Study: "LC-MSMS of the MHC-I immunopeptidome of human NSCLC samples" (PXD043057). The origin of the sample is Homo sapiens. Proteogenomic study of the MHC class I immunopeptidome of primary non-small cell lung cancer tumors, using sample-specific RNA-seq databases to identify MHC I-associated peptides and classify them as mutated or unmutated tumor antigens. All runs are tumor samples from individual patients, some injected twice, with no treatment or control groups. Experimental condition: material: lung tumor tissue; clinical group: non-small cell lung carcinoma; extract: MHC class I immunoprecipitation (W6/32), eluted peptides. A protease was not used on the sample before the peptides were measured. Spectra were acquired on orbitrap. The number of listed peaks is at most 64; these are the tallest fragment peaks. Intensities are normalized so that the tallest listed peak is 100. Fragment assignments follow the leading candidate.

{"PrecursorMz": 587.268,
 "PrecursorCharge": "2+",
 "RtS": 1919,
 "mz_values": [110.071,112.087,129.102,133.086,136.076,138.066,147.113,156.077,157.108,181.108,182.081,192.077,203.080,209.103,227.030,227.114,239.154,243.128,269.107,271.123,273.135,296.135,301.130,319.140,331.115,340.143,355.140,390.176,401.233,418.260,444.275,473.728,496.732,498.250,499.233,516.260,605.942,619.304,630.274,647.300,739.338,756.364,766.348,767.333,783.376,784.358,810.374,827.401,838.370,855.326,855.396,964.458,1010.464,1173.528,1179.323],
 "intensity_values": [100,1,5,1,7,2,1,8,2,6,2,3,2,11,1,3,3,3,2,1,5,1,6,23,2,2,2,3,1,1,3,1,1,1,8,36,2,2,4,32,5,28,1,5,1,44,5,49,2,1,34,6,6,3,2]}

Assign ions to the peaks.
* 182.081 = y1
* 319.140 = y2
* 390.176 = y3
* 401.233 = b3
* 516.260 = b4
* 647.300 = b5
* 784.358 = b6
* 855.396 = b7
* 496.732 = b8++
* 301.130 = y2-H2O
* 271.123 = b2-NH3
* 498.250 = b4-H2O
* 499.233 = b4-NH3
* 630.274 = b5-NH3
* 766.348 = b6-H2O
* 767.333 = b6-NH3
* 838.370 = b7-NH3
* 619.304 = a5
* 756.364 = a6
* 827.401 = a7
* 1173.528 = p
* 181.108 = int HA-CO
* 209.103 = int HA
* 269.107 = int MH
* 340.143 = int MHA
* 110.071 = Imm-H
* 112.087 = Imm-R-NH3
* 136.076 = Imm-Y

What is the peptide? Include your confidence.
1. RMIDMHAHY [very high]

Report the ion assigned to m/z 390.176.
That peak, m/z 390.176, is y3: the last 3 residues (AHY), charge 1+.

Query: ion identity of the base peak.
m/z 110.071 is due to Imm-H, that is, the immonium ion of histidine.